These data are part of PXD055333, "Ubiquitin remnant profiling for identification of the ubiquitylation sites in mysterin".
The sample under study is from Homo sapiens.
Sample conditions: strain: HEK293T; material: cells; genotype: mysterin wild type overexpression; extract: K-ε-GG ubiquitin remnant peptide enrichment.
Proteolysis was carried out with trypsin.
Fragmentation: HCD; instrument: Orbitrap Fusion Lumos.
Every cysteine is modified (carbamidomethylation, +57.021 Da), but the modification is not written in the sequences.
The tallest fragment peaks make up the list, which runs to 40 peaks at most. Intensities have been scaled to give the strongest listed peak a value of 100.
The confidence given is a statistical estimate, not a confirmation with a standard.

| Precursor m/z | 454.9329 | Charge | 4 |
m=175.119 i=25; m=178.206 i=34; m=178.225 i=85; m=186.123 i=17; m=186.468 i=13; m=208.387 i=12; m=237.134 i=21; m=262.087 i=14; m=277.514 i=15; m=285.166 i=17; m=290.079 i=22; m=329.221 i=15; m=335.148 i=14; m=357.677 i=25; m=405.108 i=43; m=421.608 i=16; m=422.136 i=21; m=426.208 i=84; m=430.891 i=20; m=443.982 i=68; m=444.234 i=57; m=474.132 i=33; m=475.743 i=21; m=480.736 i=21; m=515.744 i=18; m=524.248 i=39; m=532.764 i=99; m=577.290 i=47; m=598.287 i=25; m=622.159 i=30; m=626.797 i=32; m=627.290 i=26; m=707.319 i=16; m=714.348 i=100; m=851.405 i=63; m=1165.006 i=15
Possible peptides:
1. CEDCGMNVHHK(gg)CR	very high
Formula: C68H109N27O24S4 | Error: +0.2 ppm | Matched intensity: 58% | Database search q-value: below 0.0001 | From protein: Protein kinase C delta type (PRKCD, Q05655) | Residues: 261-273 | Protein's organism: Homo sapiens | Stretches of unproven order: C1-E2
Ion assignments: {"175.119": "y1", "237.134": "internal VH", "262.087": "a2", "290.079": "b2", "335.148": "y2", "357.677": "y4++", "405.108": "b3", "426.208": "y5++", "475.743": "y6++", "524.248": "y7-NH3++", "532.764": "y7++", "577.290": "y3", "598.287": "y8++", "622.159": "b5", "626.797": "y9++", "714.348": "y4", "851.405": "y5"}